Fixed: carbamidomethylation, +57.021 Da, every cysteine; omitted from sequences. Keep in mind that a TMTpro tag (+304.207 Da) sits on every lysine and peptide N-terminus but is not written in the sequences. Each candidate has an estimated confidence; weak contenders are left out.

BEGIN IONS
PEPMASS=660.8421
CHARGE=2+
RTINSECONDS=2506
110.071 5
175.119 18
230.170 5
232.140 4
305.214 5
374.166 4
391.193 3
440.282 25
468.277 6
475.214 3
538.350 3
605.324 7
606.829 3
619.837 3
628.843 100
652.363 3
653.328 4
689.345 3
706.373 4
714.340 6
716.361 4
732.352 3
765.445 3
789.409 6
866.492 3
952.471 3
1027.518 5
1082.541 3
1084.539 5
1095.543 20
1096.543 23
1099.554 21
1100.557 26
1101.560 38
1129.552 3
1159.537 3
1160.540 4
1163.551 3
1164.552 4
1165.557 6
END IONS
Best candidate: YM(ox)TITSER
Est. probability: 0.99
Mods: oxidation on M2 | Elemental formula: C50[13C]7H94N12[15N]2O19S | Error: -1.5 ppm | Intensity explained: 49% | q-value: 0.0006
Peaks accounted for: 175.119 = y1, 305.214 = tag ion, 374.166 = y3-NH3, 391.193 = y3, 440.282 = a1, 468.277 = b1, 475.214 = y4-NH3, 605.324 = y5, 628.843 = prec-CH4SO++, 652.363 = b3-CH4SO, 689.345 = y6-NH3, 706.373 = y6, 716.361 = b3, 765.445 = b4-CH4SO, 789.409 = y7-CH4SO, 866.492 = b5-CH4SO

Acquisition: Taxonomy: Homo sapiens. The digesting enzyme was trypsin. Acquisition details: instrument Orbitrap Exploris 480, fragmentation HCD.